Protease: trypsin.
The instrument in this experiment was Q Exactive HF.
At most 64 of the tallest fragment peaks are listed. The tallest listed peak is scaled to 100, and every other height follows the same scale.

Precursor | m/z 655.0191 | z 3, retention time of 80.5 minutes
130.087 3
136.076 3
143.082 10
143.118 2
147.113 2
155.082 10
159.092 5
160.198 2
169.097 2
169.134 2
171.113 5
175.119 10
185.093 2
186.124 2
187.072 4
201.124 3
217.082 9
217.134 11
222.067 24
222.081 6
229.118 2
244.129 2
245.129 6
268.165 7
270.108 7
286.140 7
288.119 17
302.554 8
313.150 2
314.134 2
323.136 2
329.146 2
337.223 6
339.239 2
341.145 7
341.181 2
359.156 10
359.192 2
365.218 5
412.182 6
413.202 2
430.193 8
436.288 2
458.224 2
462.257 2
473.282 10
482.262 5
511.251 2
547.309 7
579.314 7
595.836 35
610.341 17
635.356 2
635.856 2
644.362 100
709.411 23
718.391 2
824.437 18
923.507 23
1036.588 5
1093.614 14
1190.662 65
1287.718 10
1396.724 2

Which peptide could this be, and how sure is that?
AATDAVFPPGIVDVHGIQR
Confidence in the match: 99%
Could also be: -

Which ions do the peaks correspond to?
143.082 b2; 143.118 internal AV-CO; 155.082 internal PG; 171.113 internal AV; 175.119 y1; 187.072 internal DA; 217.082 internal TD; 217.134 internal FP-CO; 244.129 b3; 245.129 internal FP; 268.165 internal PGI; 270.108 internal ATD-H2O; 286.140 internal DAV; 288.119 internal ATD; 341.145 b4-H2O; 359.156 b4; 365.218 internal PPGI; 412.182 b5-H2O; 430.193 b5; 462.257 y8^2; 473.282 y4; 482.262 internal PGIVD; 511.251 b6-H2O; 547.309 y10^2; 579.314 internal PPGIVD; 595.836 y11^2; 610.341 y5; 635.356 y12-H2O^2; 635.856 y12-H2O^2 iso1; 644.362 y12^2; 709.411 y6; 824.437 y7; 923.507 y8; 1036.588 y9; 1093.614 y10; 1190.662 y11; 1287.718 y12